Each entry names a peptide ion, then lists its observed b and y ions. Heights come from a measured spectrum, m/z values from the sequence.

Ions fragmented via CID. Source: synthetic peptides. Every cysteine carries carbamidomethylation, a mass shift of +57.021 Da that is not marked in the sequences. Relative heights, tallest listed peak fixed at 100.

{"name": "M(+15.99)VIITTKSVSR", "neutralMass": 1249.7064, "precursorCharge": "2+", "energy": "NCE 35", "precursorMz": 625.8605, "mz": [175.119,247.111,262.151,288.677,339.201,360.195,361.219,389.725,402.238,446.267,448.251,473.279,495.289,502.809,552.343,574.327,576.346,675.375,677.394,778.442,803.470,890.502,891.526,989.570,1004.610,1076.602,1103.678], "rel": [1,23,3,2,1,55,12,5,1,12,29,11,3,61,5,8,22,3,26,86,2,3,100,2,55,3,6], "ion": ["y1","b2","y2","y5++","y6++","b3","y3","y7++","b7++","y8++","y4","b4","b9++","y9++","y10++","b5","y5","b6","y6","y7","b7","b8","y8","b9","y9","b10","y10"]}

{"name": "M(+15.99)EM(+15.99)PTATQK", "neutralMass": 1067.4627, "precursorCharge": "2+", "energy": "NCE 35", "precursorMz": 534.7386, "mz": [275.171,277.085,323.182,376.219,396.700,424.121,447.256,461.221,521.173,548.304,645.357,693.258,792.392,794.306,922.365], "rel": [2,19,3,18,7,52,7,1,7,3,100,8,30,5,2], "ion": ["y2","b2","y6++","y3","y7++","b3","y4","y8++","b4","y5","y6","b6","y7","b7","b8"]}

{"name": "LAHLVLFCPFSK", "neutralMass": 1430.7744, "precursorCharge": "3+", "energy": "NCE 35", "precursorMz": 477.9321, "mz": [147.113,161.597,185.128,191.110,218.139,234.145,239.637,267.674,319.652,322.187,324.216,381.213,393.186,397.750,435.271,449.728,477.765,478.266,499.262,526.292,534.340,555.804,599.826,624.334,638.297,643.342,647.424,659.852,785.365,794.492,898.449,954.523,997.518,1051.576,1110.602], "rel": [2,1,5,1,1,34,19,7,45,3,32,16,82,61,8,30,1,1,3,2,43,1,2,4,100,9,57,6,53,23,7,7,1,1,1], "ion": ["y1","b3++","b2","y3++","b4++","y2","y4++","b5++","y5++","b3","b6++","y3","y6++","b7++","b4","y7++","b8++","y4","y8++","b9++","b5","y9++","b10++","y10++","y5","b11++","b6","y11++","y6","b7","y7","b8","y8","b9","y9"]}

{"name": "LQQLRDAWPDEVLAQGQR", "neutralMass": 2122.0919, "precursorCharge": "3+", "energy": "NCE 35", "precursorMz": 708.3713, "mz": [242.150,280.151,303.178,320.200,336.693,360.199,370.208,386.227,413.233,450.749,488.258,506.272,508.262,554.799,556.788,559.295,612.312,639.394,649.828,672.379,676.833,685.347,726.367,742.860,754.421,771.447,782.910,818.428,820.911,825.458,877.453,882.457,900.490,910.968,941.482,974.997,1011.537,1015.517,1108.590,1112.569,1223.617,1298.649,1352.659,1451.728,1564.812,1635.849], "rel": [1,1,4,1,1,28,1,2,3,3,30,37,1,8,100,63,5,2,19,55,22,3,44,2,5,13,66,39,2,15,2,49,5,8,17,17,64,4,1,29,1,1,1,2,1,1], "ion": ["b2","y5++","y2","b5++","y6++","y3","b3","y7++","b7++","y8++","y4","b8++","y9++","b9++","y10++","y5","b10++","b5","y11++","y6","b11++","y12++","b12++","y13++","b6","y7","b13++","b14++","y14++","b7","y15++","b15++","y8","b16++","y16++","b17++","b8","y9","b9","y10","b10","y11","b11","b12","b13","b14"]}

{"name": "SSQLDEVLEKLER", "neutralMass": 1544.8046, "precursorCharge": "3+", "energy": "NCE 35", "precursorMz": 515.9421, "mz": [175.071,175.119,209.126,273.174,303.130,304.162,337.695,394.237,416.214,417.246,443.771,508.293,531.241,545.341,565.290,565.806,622.348,660.284,674.383,686.354,686.378,729.894,759.352,787.467,872.436,886.536,1001.479,1015.578,1129.573,1130.605,1243.689], "rel": [9,9,1,2,7,2,2,9,9,6,17,9,2,2,1,100,98,2,2,94,94,10,1,1,1,1,1,1,1,1,1], "ion": ["b2","y1","y3++","y4++","b3","y2","y5++","y6++","b4","y3","y7++","y8++","b5","y4","b10++","y9++","y10++","b6","y5","b12++","y11++","y12++","b7","y6","b8","y7","b9","y8","b10","y9","y10"]}

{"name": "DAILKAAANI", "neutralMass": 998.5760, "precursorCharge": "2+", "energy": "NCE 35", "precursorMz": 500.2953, "mz": [187.071,246.145,271.171,294.179,300.155,317.182,342.208,350.721,377.727,388.219,407.263,413.239,434.748,459.256,541.334,587.351,612.372,683.409,700.435,754.446,813.519,868.489,884.556], "rel": [15,14,1,1,49,33,3,1,1,4,38,27,15,10,6,41,6,63,100,25,18,25,1], "ion": ["b2","y2","b5++","y6++","b3","y3","b7++","y7++","b8++","y4","y8++","b4","b9++","y5","b5","y6","b6","b7","y7","b8","y8","b9","y9"]}

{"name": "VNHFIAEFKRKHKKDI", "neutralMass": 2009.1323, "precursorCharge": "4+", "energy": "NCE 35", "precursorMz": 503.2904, "mz": [168.444,176.092,188.116,214.119,214.131,247.129,252.163,256.829,306.169,320.692,351.178,362.863,375.224,400.584,406.208,443.598,457.595,462.791,467.277,503.281,526.838,543.790,545.979,588.677,599.681,600.372,611.330,621.841,627.020,637.695,640.378,664.893,682.367,685.888,700.412,756.954,768.473,811.410,818.465,830.488,882.513,924.574,958.478], "rel": [1,1,1,5,5,2,1,1,1,4,6,1,4,53,2,2,2,4,11,1,5,10,2,17,100,53,3,19,48,37,6,15,4,3,23,8,1,8,2,10,1,1,1], "ion": ["y4+++","b3++","y3++","b2","y5+++","y2","y4++","y6+++","b5++","y5++","b3","b9+++","y3","y9+++","b7++","y10+++","b11+++","y7++","y11+++","b12+++","y8++","b9++","b13+++","b14+++","y14+++","y9++","b5","b10++","b15+++","y15+++","y5","y10++","b6","b11++","y11++","y12++","y6","b7","b13++","y13++","b14++","y7","b8"]}

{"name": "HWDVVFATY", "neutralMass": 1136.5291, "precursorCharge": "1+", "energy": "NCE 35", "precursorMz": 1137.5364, "mz": [324.146,439.172,501.234,538.241,600.303,637.309,784.378,814.398,855.415,956.462,1000.477], "rel": [2,7,1,21,1,51,49,1,100,98,4], "ion": ["b2","b3","y4","b4","y5","b5","b6","y7","b7","b8","y8"]}

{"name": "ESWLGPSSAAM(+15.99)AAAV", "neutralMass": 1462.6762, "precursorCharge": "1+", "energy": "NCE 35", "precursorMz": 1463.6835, "mz": [478.233,549.270,670.320,707.339,794.371,891.424,915.421,948.445,986.458,1061.530,1133.493,1204.530,1247.609,1275.567,1334.641,1346.604], "rel": [2,4,1,6,3,25,10,77,15,25,25,29,39,78,1,100], "ion": ["y5","y6","b6","y8","y9","y10","b9","y11","b10","y12","b11","b12","y13","b13","y14","b14"]}

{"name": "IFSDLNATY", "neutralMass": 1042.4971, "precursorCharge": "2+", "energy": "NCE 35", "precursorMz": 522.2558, "mz": [182.081,261.160,283.129,348.192,354.166,463.219,468.209,576.303,581.293,690.346,696.320,761.383,783.352,862.430,930.420], "rel": [100,20,23,4,34,16,40,55,5,63,4,22,39,92,6], "ion": ["y1","b2","y2","b3","y3","b4","y4","b5","y5","b6","y6","b7","y7","b8","y8"]}

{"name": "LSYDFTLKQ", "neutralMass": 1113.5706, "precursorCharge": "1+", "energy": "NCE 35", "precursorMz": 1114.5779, "mz": [364.187,388.255,479.214,489.303,626.282,636.372,727.330,751.398,840.414,914.462,968.509,1001.494], "rel": [4,12,15,23,16,49,48,22,74,26,100,9], "ion": ["b3","y3","b4","y4","b5","y5","b6","y6","b7","y7","b8","y8"]}

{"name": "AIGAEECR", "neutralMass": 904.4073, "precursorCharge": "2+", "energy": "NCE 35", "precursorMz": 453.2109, "mz": [175.119,185.128,242.150,297.121,313.187,332.640,335.150,361.150,417.692,442.230,464.192,571.272,593.235,664.272,721.293,731.303,834.377], "rel": [5,19,3,2,6,1,5,26,9,5,7,3,18,5,100,2,1], "ion": ["y1","b2","b3","y4++","b4","y5++","y2","y6++","y7++","b5","y3","b6","y4","y5","y6","b7","y7"]}